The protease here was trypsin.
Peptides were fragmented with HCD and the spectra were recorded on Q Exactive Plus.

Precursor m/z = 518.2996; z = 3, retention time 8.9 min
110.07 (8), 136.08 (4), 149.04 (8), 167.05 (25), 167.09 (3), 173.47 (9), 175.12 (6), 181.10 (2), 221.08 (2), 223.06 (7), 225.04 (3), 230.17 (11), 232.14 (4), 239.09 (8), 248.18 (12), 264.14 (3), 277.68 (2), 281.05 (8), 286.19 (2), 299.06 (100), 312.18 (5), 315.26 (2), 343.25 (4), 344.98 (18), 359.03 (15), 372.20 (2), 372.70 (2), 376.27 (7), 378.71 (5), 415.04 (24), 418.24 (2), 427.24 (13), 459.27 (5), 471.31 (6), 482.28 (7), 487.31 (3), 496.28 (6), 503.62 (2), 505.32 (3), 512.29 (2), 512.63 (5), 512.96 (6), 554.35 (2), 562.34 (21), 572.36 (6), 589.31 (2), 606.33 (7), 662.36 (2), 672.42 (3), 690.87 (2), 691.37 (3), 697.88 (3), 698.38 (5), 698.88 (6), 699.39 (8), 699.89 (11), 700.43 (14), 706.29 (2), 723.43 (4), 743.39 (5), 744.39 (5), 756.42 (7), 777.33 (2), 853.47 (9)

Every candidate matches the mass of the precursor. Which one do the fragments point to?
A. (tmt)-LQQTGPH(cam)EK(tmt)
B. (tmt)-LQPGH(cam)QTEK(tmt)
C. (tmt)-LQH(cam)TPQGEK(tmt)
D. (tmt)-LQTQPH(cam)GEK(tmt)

Candidate D, (tmt)-LQTQPH(cam)GEK(tmt). Match counts for b and y ions: 9 for A, 5 for B, 7 for C and 12 for D.

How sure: high
Peak identities: y1 = 376.27, y2 = 505.32, y3 = 562.34, y4 = 756.42, y4++ = 378.71, y5 = 853.47, y5++ = 427.24, b1 = 343.25, b2 = 471.31, b3 = 572.36, b6++ = 496.28, b8++ = 589.31, y2-H2O = 487.31, y5-H2O++ = 418.24, b3-H2O = 554.35, a1 = 315.26, precursor-H2O+++ = 512.29, precursor-NH3+++ = 512.63, imm(H) = 110.07, intact tag = 230.17, precursor-NH3+++ iso1 = 512.96